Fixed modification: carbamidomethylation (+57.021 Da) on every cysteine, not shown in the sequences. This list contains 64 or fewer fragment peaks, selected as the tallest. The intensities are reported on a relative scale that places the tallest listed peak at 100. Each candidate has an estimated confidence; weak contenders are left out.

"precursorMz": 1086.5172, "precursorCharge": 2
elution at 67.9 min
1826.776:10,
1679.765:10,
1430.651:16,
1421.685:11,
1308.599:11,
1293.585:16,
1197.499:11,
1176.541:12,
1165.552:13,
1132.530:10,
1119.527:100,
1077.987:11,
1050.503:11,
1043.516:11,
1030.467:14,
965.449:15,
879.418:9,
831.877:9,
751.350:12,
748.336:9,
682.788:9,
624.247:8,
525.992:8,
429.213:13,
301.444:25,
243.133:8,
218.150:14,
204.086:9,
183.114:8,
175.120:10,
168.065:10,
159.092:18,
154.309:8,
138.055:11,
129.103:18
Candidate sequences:
- IEWLEAHQDADLEEFQAK - 99%
PTMs: none
Molecular formula: C97H142N24O33
Monoisotopic mass: 2171.0171 Da
Intensity explained: 44%
Protein match: Endoplasmic reticulum chaperone BIP (hspa5, Q7SZD3)
Position in protein: 600-617
Residues whose order the peaks leave open: I1-E2, L4-A6, A10-D11, F15-Q16, A17-K18
Ions assigned:
imm(W): 159.092
y1-H2O+: 129.103
y11+: 1293.585
y12+: 1430.651
y16++: 965.449
y2+: 218.150
b3+: 429.213
y10+: 1165.552
b10-NH3+: 1176.541
y6+: 751.350
b11+: 1308.599
y9+: 1050.503
b12+: 1421.685
precursor-NH3++: 1077.987
b14+: 1679.765
b14-NH3++: 831.877
b2+: 243.133

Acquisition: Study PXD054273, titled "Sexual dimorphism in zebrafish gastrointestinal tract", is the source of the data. Sample source (organism): Danio rerio. Sample conditions: material: gastrointestinal tract. The protein sample was treated with trypsin for digestion. Measured on Q Exactive HF (HCD).